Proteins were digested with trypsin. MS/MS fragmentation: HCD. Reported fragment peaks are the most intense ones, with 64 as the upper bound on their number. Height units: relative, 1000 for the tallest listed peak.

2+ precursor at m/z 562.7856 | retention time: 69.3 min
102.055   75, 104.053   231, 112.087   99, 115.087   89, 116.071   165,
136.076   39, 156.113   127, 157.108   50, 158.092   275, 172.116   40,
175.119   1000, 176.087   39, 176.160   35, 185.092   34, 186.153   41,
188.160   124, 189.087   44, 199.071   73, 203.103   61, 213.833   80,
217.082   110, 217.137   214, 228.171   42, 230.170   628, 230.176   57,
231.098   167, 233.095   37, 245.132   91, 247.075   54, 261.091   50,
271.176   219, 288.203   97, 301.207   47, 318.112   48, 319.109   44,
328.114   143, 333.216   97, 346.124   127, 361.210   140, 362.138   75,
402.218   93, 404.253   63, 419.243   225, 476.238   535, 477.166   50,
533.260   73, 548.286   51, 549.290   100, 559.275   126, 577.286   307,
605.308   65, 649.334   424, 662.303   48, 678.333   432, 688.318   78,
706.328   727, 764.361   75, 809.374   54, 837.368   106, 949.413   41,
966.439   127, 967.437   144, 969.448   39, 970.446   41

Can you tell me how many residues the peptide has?
A total of 7 residues.

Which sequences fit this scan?
#1 (tmt)-MDTEMLR: near certain

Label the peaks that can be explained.
102.055 imm. E
104.053 imm. M
112.087 imm. R-NH3
157.108 y(1)-H2O
158.092 y(1)-NH3
175.119 y(1)
189.087 internal DT-CO
199.071 internal DT-H2O
203.103 internal TE-CO
217.082 internal DT
217.137 internal ML-CO
230.170 tag ion
231.098 internal TE
233.095 internal EM-CO
245.132 internal ML
261.091 internal EM
271.176 y(2)-NH3
288.203 y(2)
328.114 internal DTE-H2O
333.216 a(1)
346.124 internal DTE
361.210 b(1)
362.138 internal TEM
402.218 y(3)-NH3
419.243 y(3)
476.238 b(2)
477.166 internal DTEM
548.286 y(4)
549.290 a(3)
559.275 b(3)-H2O
577.286 b(3)
649.334 y(5)
678.333 a(4)
688.318 b(4)-H2O
706.328 b(4)
764.361 y(6)
809.374 a(5)
837.368 b(5)

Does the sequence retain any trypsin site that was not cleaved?
No site was missed.

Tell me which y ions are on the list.
y1, y2, y3, y4, y5 and y6.